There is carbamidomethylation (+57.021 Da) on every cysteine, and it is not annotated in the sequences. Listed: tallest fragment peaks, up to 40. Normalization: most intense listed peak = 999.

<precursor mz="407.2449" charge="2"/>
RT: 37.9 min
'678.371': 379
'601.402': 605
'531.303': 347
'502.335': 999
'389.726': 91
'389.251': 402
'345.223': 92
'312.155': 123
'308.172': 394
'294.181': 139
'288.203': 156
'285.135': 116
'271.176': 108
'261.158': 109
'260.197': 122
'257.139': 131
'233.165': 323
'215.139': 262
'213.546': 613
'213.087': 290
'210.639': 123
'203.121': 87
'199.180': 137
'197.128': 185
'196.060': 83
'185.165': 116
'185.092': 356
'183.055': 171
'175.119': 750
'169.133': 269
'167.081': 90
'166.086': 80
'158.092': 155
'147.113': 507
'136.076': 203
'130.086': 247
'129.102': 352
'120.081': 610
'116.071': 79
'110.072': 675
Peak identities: 502.335 = y4, 175.119 = y1, 601.402 = y5, 389.251 = y3, 185.092 = a2, 213.087 = b2, 288.203 = y2, 158.092 = y1-NH3, 312.155 = b3, 271.176 = y2-NH3
Top hit: DPVLTLR (prob. 99%)
Molecular formula: C36H64N10O11; Precursor mass error: -0.4 ppm; Explained intensity: 36%; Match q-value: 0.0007; Residues the ladder does not order: D1-P2

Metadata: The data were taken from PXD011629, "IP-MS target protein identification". Monoclonal antibodies were used to immunoprecipitate their target proteins from cell culture extracts, maize or zebrafish tissue lysates. The specific bands, identified by comparison with a negative antibody control on SDS-PAGE and Western blot, were excised and analysed by LC-MS/MS to identify the antigen. Recorded for this sample: material: SDS-PAGE gel band of immunoprecipitate; treatment: immunoprecipitation with monoclonal antibody; extract: antibody pull-down, in-gel digest. Enzyme: trypsin. Peptide fragmentation: HCD.